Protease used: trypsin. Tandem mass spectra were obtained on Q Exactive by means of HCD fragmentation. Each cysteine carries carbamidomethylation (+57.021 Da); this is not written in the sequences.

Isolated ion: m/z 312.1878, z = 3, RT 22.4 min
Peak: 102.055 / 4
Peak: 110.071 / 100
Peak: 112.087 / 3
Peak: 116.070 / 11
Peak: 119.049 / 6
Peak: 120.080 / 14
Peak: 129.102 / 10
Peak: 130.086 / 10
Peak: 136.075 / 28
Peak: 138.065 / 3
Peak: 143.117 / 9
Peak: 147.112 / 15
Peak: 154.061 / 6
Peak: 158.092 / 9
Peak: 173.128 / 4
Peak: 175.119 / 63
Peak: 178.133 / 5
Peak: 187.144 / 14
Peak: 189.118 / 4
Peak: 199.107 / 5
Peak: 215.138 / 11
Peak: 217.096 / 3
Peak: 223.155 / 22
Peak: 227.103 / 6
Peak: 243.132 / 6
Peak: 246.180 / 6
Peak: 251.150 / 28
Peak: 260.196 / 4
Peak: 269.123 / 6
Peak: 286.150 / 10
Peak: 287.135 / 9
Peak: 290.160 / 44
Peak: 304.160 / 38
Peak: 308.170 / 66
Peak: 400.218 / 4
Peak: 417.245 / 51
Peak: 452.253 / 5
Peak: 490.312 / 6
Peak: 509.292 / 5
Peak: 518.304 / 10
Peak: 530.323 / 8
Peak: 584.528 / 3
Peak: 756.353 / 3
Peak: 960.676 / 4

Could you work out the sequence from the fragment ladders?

The precursor ion (m/z 312.1878, charge 3+) has a neutral mass of 933.542 Da.

Starting from water plus a proton (19.018), the y series reads from the C-terminus:
y1 175.119: +156.101 = R
y2 304.160: +129.041 = E
y3 417.245: +113.085 = L/I
y4 530.323: +113.078 = L/I
From the last y ion to the intact peptide (MH+): 404.23 = residues left unassigned

b series | from N-terminus | start H+ (1.007):
b2 251.150: +250.143 = a gap that may be H + L/I (this step gives no order)
b3 308.170: +57.020 = G
b5 518.304: +210.134 = a gap that may be L/I + P (this step gives no order)
Mass difference, last b ion to MH+ minus H2O: 398.23 = residues left unassigned

Between the cleavages of b 308.170 and y 530.323, by the precursor mass: 97.06 = P

Combined: <gap 250.143>GPLLER. These steps give only the mass of each gap. L is written for L/I.

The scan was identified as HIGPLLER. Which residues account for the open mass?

- HI: calculated 250.143, observed 250.143
Its calculated mass is 933.540 Da, and the precursor gives 933.542.

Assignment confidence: secure, 99%
Fragment matches: 102.055 Imm-E, 110.071 Imm-H, 112.087 Imm-R-NH3, 158.092 y1-NH3, 175.119 y1, 215.138 internal LE-CO, 223.155 a2, 243.132 internal LE, 251.150 b2, 286.150 y2-H2O, 287.135 y2-NH3, 290.160 b3-H2O, 304.160 y2, 308.170 b3, 400.218 y3-NH3, 417.245 y3, 490.312 a5, 518.304 b5, 530.323 y4